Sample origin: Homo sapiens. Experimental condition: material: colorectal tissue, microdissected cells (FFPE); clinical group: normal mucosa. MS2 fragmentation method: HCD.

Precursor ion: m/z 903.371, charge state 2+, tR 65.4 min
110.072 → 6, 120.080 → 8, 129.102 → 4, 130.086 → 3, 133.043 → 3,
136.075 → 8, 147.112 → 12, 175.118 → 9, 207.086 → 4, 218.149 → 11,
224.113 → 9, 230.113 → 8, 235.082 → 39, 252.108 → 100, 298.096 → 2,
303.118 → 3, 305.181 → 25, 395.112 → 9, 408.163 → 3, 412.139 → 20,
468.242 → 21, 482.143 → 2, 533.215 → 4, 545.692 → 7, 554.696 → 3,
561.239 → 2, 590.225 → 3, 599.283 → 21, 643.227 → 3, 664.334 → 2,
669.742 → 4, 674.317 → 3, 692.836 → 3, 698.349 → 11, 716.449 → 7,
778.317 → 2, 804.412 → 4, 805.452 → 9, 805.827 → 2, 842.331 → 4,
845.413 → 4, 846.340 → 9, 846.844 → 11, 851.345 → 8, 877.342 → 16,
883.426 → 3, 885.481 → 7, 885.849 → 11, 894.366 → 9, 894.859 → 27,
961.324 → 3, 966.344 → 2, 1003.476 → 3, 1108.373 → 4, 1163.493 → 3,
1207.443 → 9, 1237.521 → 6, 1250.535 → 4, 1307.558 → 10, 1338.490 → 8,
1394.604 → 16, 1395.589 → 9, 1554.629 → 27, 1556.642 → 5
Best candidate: NHC(+57.02)SGSC(+57.02)GTFVMYSAK - very strong, 99%
Molecular formula: C74H112N22O25S3
Calculated monoisotopic mass: 1804.7331 Da
Protein's organism: Homo sapiens
Stretches of unproven order: G8-T9
Assignments: 252.108 is b2+ | 235.082 is b2-NH3+ | 894.859 is precursor-NH3++ | 1554.629 is y14+ | 305.181 is y3+ | 468.242 is y4+ | 599.283 is y5+ | 412.139 is b3+ | 1394.604 is y13+ | 147.112 is y1+ | 698.349 is y6+ | 218.149 is y2+ | 846.844 is y15++ isotope | 1307.558 is y12+ | 395.112 is b3-NH3+ | 846.340 is y15++ | 894.366 is precursor-H2O++ | 1207.443 is b11+ | 224.113 is a2+ | 1338.490 is b12+ | 120.080 is immonium F | 136.075 is immonium Y | 545.692 is b10-H2O++ | 110.072 is immonium H | 1108.373 is b10+ | 129.102 is y1-H2O+ | 1250.535 is y11+ | 845.413 is y7+ | 669.742 is b12++ | 130.086 is y1-NH3+ | 133.043 is immonium C(cam) | 1003.476 is y9+ | 554.696 is b10++ | 1163.493 is y10+ | 961.324 is b9+ | 643.227 is b6+ | 298.096 is HC(+57.02) internal | 482.143 is b4-NH3+